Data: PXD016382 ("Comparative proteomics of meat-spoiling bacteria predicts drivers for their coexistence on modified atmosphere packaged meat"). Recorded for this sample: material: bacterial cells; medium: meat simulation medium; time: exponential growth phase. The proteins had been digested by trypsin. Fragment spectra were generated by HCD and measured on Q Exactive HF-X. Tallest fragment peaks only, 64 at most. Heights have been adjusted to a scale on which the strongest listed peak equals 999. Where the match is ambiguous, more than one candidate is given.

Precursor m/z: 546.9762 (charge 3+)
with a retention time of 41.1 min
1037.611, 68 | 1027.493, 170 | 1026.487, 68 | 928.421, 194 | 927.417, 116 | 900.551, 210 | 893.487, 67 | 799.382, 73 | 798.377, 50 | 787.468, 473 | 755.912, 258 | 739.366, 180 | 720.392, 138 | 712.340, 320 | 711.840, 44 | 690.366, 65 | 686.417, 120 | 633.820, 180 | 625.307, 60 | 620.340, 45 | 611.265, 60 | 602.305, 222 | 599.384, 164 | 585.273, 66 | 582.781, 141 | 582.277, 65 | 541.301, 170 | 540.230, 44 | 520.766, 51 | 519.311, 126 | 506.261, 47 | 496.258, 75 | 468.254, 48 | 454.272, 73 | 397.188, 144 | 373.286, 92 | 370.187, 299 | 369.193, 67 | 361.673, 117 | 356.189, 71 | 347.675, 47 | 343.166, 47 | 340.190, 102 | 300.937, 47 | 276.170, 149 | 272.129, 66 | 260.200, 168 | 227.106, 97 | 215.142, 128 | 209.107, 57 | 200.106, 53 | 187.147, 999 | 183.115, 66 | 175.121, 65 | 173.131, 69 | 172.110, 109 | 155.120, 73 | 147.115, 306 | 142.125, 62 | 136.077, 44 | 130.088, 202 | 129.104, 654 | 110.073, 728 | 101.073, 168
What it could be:
  KAAEAMHITSPELLK, probability 0.99
Modifications: none; Elemental formula: C72H123N19O22S; Monoisotopic mass: 1637.8811 Da; Precursor error: +15.7 ppm; Share of listed intensity explained: 69%; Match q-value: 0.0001; Protein match: Acetyl-coenzyme A carboxylase carboxyl transferase subunit alpha (accA, A0A1D2LE85); Protein's organism: Brochothrix thermosphacta
Peak labels: 147.115 y1+, 260.200 y2+, 373.286 y3+, 187.147 y3++, 599.384 y5+, 686.417 y6+, 787.468 y7+, 900.551 y8+, 1037.611 y9+, 519.311 y9++, 720.392 y13++, 755.912 y14++, 602.305 b6+, 739.366 b7+, 370.187 b7++, 520.766 b10++, 633.820 b12++, 690.366 b13++, 129.104 y1-H2O+, 130.088 y1-NH3+, 183.115 b2-NH3+, 585.273 b6-NH3+, 361.673 b7-NH3++, 625.307 b12-NH3++, 541.301 parent-NH3+++, 215.142 internal IT, 227.106 internal PE, 272.129 internal AAE, 340.190 internal PEL, 343.166 internal AAEA, 110.073 imm(H)